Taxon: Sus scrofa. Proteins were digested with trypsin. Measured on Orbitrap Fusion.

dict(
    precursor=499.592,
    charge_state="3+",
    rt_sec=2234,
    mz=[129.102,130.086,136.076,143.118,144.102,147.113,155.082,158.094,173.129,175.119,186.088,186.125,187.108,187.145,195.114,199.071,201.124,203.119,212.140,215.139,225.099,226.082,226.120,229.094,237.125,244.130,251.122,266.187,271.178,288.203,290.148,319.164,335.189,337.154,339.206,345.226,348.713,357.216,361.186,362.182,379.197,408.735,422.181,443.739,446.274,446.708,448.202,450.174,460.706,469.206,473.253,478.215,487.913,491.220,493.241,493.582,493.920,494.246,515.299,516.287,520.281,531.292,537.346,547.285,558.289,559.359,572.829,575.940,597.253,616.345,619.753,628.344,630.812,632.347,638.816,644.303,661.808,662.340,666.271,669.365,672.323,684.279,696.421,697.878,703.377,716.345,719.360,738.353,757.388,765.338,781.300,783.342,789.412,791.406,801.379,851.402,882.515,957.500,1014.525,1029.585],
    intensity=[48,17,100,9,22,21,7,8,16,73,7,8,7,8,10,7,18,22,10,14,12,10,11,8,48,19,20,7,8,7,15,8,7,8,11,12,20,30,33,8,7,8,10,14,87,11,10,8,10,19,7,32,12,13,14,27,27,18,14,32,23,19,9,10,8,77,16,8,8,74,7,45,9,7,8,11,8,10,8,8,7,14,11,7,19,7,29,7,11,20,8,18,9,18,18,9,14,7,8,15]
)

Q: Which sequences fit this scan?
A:
  ENSHFSVHITGLR, confident, 99%

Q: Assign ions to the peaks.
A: 175.12 y1 | 288.20 y2 | 345.23 y3 | 446.27 y4 | 559.36 y5 | 696.42 y6 | 348.71 y6²⁺ | 882.52 y8 | 1029.59 y9 | 515.30 y9²⁺ | 158.09 y1-NH3 | 271.18 y2-NH3 | 226.08 b2-H2O | 450.17 b4-H2O | 597.25 b5-H2O | 684.28 b6-H2O | 783.34 b7-H2O | 460.71 b8-H2O²⁺ | 493.58 precursor-H2O³⁺ | 493.92 precursor-NH3³⁺